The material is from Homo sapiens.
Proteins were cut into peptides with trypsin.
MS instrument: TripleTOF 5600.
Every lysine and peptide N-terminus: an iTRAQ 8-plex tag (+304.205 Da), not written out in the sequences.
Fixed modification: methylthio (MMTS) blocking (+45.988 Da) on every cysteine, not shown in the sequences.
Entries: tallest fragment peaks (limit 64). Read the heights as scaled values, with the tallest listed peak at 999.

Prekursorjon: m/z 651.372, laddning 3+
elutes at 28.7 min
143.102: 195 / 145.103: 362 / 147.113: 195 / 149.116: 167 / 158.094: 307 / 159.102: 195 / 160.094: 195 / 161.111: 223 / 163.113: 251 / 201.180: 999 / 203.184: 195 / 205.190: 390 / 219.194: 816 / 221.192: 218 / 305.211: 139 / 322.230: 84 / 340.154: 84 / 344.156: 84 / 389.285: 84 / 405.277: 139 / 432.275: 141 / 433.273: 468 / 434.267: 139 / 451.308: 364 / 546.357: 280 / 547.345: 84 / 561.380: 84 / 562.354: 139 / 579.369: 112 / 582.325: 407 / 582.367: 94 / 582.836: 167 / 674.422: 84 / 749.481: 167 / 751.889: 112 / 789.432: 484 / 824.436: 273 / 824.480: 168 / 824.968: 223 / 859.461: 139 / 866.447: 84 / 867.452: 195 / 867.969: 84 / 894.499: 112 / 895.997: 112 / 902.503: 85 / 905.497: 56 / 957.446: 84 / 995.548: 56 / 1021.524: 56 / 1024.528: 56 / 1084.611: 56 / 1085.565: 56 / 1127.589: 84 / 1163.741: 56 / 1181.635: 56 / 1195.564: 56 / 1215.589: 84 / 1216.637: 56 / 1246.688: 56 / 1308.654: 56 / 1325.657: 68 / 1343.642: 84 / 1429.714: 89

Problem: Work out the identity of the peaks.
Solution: 305.211 [tag ion] | 405.277 [a(1)] | 433.273 [b(1)] | 546.357 [b(2)] | 562.354 [y(2)-NH3] | 579.369 [y(2)] | 674.422 [b(3)] | 749.481 [y(4)] | 789.432 [b(4)]

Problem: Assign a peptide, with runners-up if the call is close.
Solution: QLQDEREAVQK, probability 98%